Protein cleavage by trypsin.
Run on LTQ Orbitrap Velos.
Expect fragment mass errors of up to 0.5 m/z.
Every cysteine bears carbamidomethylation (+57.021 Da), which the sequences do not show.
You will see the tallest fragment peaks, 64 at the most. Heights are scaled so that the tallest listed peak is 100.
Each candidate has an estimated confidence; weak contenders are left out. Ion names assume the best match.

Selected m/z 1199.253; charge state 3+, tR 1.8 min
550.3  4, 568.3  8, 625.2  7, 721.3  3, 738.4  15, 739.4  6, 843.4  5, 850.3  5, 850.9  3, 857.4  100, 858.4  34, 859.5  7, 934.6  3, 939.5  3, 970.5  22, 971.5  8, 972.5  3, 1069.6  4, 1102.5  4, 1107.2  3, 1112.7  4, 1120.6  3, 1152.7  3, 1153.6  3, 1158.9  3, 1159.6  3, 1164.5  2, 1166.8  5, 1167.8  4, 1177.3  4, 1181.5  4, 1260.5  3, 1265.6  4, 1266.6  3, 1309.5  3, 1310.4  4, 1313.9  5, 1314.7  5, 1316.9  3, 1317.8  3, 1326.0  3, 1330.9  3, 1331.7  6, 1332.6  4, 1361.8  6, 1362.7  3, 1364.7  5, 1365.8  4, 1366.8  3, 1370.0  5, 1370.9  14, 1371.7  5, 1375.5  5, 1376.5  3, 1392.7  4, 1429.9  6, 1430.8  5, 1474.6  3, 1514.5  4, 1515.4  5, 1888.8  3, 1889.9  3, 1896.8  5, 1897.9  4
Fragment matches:
y8: 857.4
y9: 970.5
y10: 1069.6
y27++: 1429.9
b5: 568.3
b6: 625.2
b7: 738.4
b9: 934.6
b11: 1152.7
b12: 1265.6
b13: 1364.7
b18: 1896.8
b5-H2O: 550.3
b7-NH3: 721.3
b7 iso1: 739.4
y8 iso1: 858.4
y9 iso1: 971.5
b12 iso1: 1266.6
b13 iso1: 1365.8
b18 iso1: 1897.9
Match: [Delta:H(2)C(2)]-EANNLGIPVFAIVDTNSDPDGVDFVIPGNDDAIR, probability 35%
Measured neutral mass: 3594.737 Da